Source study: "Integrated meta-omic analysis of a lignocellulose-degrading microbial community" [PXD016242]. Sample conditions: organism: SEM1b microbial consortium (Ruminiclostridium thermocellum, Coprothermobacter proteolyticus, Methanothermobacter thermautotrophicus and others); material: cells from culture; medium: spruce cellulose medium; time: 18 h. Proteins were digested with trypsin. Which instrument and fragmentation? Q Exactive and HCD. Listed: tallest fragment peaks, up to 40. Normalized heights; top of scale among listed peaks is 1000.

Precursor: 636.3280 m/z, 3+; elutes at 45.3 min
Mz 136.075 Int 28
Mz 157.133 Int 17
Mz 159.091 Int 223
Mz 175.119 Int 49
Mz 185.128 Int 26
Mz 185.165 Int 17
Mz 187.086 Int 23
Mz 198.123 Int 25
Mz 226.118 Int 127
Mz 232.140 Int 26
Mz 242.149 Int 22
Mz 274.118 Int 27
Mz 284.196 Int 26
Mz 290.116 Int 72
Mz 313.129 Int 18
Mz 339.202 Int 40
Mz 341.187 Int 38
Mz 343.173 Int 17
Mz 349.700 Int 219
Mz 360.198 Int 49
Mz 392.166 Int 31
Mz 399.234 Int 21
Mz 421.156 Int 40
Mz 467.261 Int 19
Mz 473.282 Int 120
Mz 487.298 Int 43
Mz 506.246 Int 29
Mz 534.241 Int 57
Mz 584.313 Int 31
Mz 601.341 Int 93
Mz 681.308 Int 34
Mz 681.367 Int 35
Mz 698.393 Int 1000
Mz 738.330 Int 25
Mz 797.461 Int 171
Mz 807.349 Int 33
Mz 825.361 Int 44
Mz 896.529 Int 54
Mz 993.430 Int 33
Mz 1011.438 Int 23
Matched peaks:
* 175.119 = y1 +R
* 232.140 = y2 +G
* 360.198 = y3 +Q
* 473.282 = y4 +I
* 601.341 = y5 +Q
* 698.393 = y6 +P
* 349.700 = y6++
* 797.461 = y7 +V
* 399.234 = y7++
* 896.529 = y8 +V
* 290.116 = b3 +AAM[Oxidation]
* 421.156 = b4 +M
* 534.241 = b5 +L
* 681.308 = b6 +F
* 738.330 = b7 +G
* 825.361 = b8 +S
* 1011.438 = b9 +W
* 343.173 = y3-NH3
* 584.313 = y5-NH3
* 681.367 = y6-NH3
* 341.187 = y6-NH3++
* 226.118 = b3-CH4SO
* 807.349 = b8-H2O
* 993.430 = b9-H2O
* 506.246 = a5
* 242.149 = internal QI
* 274.118 = internal SW
* 339.202 = internal PQI
* 392.166 = internal M[Oxidation]ML
* 467.261 = internal PQIQ
* 159.091 = imm W
Suggested sequence: AAM[Oxidation]MLFGSWVVPQIQGR - 0.80; or AAMM[Oxidation]LFGSWVVPQIQGR - 0.15
The doubt is over which residue is modified.
Protein: Extracellular solute-binding protein family 1 (Cst_c04690, L7VLV4) | Protein positions: 296-312 | Precursor neutral mass: 1905.962 Da